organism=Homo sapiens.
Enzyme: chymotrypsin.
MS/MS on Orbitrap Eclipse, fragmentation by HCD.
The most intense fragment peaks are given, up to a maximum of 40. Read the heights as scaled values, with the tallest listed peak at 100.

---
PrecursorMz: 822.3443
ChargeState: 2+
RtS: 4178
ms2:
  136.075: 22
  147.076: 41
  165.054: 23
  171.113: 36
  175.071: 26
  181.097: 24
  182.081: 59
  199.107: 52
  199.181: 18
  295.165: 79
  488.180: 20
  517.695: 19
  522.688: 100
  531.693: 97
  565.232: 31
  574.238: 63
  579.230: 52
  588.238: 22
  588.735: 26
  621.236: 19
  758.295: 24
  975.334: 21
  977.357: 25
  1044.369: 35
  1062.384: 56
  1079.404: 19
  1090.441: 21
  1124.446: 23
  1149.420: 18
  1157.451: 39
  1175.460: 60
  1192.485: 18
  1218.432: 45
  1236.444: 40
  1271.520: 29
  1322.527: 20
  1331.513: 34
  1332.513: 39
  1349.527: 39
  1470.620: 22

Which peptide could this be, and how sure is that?
SSPTFC(cam)DHC(cam)GSLLY
Confidence: 0.99

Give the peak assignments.
ion	m/z
imm Y	136.075
a2	147.076
b2	175.071
y1	182.081
y2	295.165
internal-PTFC(cam)D	621.236
internal-PTFC(cam)DH	758.295
y9	1124.446
b10	1149.420
b11-H2O	1218.432
b11	1236.444
y10	1271.520
b12-H2O	1331.513
b12-H2O iso1	1332.513
b12	1349.527